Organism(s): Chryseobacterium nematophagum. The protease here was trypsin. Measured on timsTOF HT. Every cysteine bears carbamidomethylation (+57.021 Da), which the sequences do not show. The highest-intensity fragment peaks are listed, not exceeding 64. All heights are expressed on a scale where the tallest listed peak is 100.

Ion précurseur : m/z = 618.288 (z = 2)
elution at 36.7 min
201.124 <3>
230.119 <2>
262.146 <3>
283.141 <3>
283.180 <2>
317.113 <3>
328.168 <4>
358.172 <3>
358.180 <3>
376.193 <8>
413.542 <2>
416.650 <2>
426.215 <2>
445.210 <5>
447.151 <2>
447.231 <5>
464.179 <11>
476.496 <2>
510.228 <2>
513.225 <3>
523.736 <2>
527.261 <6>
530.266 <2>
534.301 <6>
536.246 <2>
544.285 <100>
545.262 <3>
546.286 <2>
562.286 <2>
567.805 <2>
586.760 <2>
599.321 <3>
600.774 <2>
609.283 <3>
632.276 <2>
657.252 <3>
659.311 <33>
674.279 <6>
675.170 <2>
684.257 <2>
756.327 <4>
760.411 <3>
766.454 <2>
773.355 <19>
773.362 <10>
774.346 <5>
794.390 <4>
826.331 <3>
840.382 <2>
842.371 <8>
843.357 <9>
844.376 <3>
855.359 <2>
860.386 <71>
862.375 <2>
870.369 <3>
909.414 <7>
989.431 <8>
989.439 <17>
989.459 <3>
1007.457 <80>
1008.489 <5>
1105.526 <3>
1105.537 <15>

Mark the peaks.
447.231 y4; 544.285 y5 +P; 659.311 y6 +D; 773.355 y7 +N; 1007.457 y9 +FS; 860.386 b8; 527.261 y5-NH3; 756.327 y7-NH3; 989.439 y9-H2O; 358.180 b3-H2O; 445.210 b4-H2O; 674.279 b6-H2O; 842.371 b8-H2O; 843.357 b8-NH3; 201.124 a2; 609.283 p-H2O++; 283.141 internal PAN; 317.113 internal SND; 464.179 internal FSND

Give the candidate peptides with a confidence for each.
EVFSNDPANSR
Match confidence: almost certain, 99%

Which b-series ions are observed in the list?
b8.

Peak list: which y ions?
y4, y5, y6, y7 and y9.

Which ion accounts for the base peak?
m/z 544.285 represents y5, namely the last 5 residues (PANSR), charge 1+.

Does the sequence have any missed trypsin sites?
It has none.